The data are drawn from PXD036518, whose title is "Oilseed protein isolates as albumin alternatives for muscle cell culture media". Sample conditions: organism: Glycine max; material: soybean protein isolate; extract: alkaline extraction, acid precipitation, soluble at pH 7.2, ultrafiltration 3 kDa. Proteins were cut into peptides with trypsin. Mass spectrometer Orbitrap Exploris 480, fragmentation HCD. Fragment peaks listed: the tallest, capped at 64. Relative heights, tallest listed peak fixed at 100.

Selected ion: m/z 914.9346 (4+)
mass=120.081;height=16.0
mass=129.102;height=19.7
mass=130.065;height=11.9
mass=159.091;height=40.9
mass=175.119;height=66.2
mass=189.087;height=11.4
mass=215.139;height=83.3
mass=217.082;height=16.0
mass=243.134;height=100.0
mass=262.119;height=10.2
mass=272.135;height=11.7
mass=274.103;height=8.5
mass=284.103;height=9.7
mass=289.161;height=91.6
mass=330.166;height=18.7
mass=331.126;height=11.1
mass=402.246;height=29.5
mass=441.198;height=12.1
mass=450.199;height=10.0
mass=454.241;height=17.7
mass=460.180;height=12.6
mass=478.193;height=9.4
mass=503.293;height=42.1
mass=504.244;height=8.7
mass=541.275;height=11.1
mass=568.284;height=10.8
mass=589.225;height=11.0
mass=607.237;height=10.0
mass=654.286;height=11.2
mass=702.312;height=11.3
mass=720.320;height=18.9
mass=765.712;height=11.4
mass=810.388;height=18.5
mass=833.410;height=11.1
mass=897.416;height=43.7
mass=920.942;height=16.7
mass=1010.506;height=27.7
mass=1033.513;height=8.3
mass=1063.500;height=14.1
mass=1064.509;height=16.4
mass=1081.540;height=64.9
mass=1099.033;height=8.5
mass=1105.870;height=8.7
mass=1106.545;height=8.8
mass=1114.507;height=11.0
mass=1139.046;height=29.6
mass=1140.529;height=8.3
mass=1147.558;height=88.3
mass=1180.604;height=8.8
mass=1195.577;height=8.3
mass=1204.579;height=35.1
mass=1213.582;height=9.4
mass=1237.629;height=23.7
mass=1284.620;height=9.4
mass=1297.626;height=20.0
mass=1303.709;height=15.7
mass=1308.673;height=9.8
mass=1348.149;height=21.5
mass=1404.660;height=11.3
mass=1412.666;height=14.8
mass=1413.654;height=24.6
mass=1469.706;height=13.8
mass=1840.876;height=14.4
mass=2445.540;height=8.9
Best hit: IESEGGFIETWNPNNKPFQC(+57.02)AGVALSRC(+47.98)TLNR
Confidence in the match: probable
Runners-up: none
Modified residues: carbamidomethylation on C20 and trioxidation on C28; Formula: C156H242N46O52S2; Mass error: -1.5 ppm; Bonds covered: 22 of 31; Measured neutral mass: 3655.709 Da
Interpreted peaks: 243.134 = b2; 289.161 = y2; 1147.558 = y20++; 215.139 = a2; 175.119 = y1; 1081.540 = y9; 897.416 = y7; 503.293 = y4; 159.091 = imm W; 1204.579 = y21++; 1139.046 = y20-NH3++; 402.246 = y3; 1010.506 = y8; 1237.629 = y11; 1348.149 = y23++; 1297.626 = y22++; 720.320 = b7; 330.166 = b3; 810.388 = y6; 454.241 = internal-PNNK; 920.942 = y16++; 1064.509 = y9-NH3; 217.082 = internal-ES; 120.081 = imm F; 1412.666 = y24++; 1840.876 = y16; 1063.500 = b10; 441.198 = b4-H2O; 272.135 = y2-NH3; 189.087 = internal-ES-CO; 702.312 = b7-H2O; 654.286 = y5; 541.275 = y9++; 331.126 = internal-SEGG; 833.410 = b8; 262.119 = internal-GGF; 1308.673 = y12; 1180.604 = y10; 274.103 = internal-SEG; 1099.033 = y19++; 1195.577 = y21-H2O++